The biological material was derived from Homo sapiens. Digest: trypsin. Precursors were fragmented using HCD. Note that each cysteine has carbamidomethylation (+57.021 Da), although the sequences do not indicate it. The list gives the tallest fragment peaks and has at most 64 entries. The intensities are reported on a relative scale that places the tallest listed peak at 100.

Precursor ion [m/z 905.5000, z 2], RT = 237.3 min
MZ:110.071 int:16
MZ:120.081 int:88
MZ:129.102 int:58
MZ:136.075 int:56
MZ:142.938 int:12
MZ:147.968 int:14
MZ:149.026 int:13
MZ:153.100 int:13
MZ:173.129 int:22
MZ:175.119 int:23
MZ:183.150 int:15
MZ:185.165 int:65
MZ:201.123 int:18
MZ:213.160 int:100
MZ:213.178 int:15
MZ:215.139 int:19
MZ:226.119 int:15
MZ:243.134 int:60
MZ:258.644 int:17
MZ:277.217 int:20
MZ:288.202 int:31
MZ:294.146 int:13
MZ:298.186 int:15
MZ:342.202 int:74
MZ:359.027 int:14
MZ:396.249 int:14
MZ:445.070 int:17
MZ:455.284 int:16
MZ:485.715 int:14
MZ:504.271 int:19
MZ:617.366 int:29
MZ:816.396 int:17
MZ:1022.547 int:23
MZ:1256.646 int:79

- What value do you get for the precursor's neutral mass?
  1808.985 Da, where the mass equals 2 times (m/z − 1.00728).

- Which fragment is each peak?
  b(2) at 213.16, imm(F) at 120.08, y(10) at 1256.65, b(3) at 342.20, a(2) at 185.17, internal LE at 243.13, imm(Y) at 136.08, y(2) at 288.20, y(5) at 617.37, y(8) at 1022.55, y(1) at 175.12, internal LS-CO at 173.13, internal LE-CO at 215.14, y(4) at 504.27, internal LS at 201.12, b(4) at 455.28

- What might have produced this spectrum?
  VLELVFSYLELSELR 99%

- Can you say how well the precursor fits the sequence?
  Using the theoretical m/z of 905.5035, one obtains an error of -3.8 ppm.

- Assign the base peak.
  m/z 213.160 is assigned as b(2), that is, the first 2 residues (VL), charge 1+.